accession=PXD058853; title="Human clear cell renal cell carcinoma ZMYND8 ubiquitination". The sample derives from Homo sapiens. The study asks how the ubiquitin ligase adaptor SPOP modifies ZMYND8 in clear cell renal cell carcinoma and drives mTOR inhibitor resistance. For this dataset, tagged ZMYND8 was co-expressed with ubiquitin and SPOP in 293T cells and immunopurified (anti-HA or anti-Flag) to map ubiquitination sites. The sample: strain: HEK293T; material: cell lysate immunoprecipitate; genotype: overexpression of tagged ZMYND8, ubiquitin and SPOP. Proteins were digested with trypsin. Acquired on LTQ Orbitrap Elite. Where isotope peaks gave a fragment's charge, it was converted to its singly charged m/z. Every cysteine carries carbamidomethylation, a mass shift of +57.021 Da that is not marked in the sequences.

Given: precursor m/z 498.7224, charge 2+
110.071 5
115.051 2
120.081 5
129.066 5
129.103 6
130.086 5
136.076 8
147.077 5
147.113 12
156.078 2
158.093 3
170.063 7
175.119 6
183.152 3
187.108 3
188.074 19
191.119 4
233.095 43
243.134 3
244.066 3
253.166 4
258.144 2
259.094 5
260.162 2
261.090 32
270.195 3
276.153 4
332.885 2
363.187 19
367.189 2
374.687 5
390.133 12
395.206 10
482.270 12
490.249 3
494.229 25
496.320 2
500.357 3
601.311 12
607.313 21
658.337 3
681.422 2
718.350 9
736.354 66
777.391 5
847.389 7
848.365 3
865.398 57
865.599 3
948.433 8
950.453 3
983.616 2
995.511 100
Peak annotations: 147.113 y1 +K | 276.153 y2 +E | 363.187 y3 +S | 494.229 y4 +M | 607.313 y5 +I | 736.354 y6 +E | 865.398 y7 +E | 261.090 b2 +ME | 390.133 b3 +E | 129.103 y1-H2O | 130.086 y1-NH3 | 258.144 y2-H2O | 718.350 y6-H2O | 847.389 y7-H2O | 848.365 y7-NH3 | 233.095 a2 | 243.134 internal-EI | 259.094 internal-EE
Plausible peptides: {"MEEIMSEK": "99%"}
Modifications: none
Chemical formula: C40H69N9O16S2
Monoisotopic mass: 995.4304 Da
Precursor mass error: -0.1 ppm
Bond coverage: 7 of 7
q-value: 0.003
Taxon: Homo sapiens
Observed mass: 995.430 Da
Order not shown by the fragments: none